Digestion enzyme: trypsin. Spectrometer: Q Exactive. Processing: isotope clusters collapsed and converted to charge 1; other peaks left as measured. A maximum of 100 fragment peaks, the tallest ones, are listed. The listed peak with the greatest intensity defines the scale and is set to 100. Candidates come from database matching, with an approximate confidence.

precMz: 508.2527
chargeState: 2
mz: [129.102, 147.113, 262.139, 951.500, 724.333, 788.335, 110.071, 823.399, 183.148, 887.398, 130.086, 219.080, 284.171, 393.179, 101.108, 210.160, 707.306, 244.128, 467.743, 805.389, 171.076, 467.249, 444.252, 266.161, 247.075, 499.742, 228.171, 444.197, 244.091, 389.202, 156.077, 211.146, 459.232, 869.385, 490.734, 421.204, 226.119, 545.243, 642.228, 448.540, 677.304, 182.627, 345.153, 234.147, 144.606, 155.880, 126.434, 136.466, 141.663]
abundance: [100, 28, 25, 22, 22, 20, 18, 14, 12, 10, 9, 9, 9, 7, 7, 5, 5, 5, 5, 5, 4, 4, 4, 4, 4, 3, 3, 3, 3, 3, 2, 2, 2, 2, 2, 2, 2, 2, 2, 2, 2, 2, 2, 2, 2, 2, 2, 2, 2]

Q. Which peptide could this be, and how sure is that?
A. KVNENM(ox)HK
Certainty: very high
Could also be: n/a

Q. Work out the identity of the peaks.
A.
y1 147.11
y2 284.17
y4 545.24
y6 788.34
y7 887.40
b2 228.17
b7 869.39
y1-H2O 129.10
y1-NH3 130.09
y2-H2O 266.16
y6-CH4SO 724.33
y7-CH4SO 823.40
b2-H2O 210.16
b2-NH3 211.15
b7-CH4SO 805.39
a1 101.11
precursor-NH3++ 499.74
immonium H 110.07

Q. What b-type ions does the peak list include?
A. b2 and b7.

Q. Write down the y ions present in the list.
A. y1, y2, y4, y6 and y7.

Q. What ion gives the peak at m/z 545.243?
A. It is y4 at m/z 545.243: the last 4 residues (NMHK), charge 1+.